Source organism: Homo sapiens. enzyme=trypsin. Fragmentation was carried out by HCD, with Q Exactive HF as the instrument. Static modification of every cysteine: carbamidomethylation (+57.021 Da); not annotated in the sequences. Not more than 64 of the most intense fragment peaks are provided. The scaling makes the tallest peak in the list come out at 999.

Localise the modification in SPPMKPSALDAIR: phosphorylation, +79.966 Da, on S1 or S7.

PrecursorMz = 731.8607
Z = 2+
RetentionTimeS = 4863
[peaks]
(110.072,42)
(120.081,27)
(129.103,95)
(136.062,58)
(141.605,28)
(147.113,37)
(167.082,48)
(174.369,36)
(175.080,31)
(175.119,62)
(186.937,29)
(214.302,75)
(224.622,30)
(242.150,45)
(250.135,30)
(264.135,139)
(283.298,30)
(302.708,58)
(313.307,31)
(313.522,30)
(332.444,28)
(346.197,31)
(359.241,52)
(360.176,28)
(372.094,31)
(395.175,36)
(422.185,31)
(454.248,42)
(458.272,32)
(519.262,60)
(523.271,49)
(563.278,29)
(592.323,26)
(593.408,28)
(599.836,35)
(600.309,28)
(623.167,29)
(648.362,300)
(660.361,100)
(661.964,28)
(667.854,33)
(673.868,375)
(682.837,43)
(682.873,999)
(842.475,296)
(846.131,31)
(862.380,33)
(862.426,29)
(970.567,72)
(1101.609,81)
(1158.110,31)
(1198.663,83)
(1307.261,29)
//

The assignment to S1 agrees with y12^2 at 648.362, y8 at 842.475 and y11 at 1198.663, while the assignment to S7 does not. S1 carries the modification: S[Phospho]PPMKPSALDAIR.

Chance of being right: 0.99
Ions assigned: [(167.082, "b2-H3PO4"), (175.119, "y1"), (264.135, "b3-H3PO4"), (359.241, "y3"), (395.175, "b4-H3PO4"), (454.248, "int PPMK"), (523.271, "b5-H3PO4"), (599.836, "y11^2"), (648.362, "y12^2"), (682.873, "precursor-H3PO4^2"), (842.475, "y8"), (970.567, "y9"), (1101.609, "y10"), (1198.663, "y11")]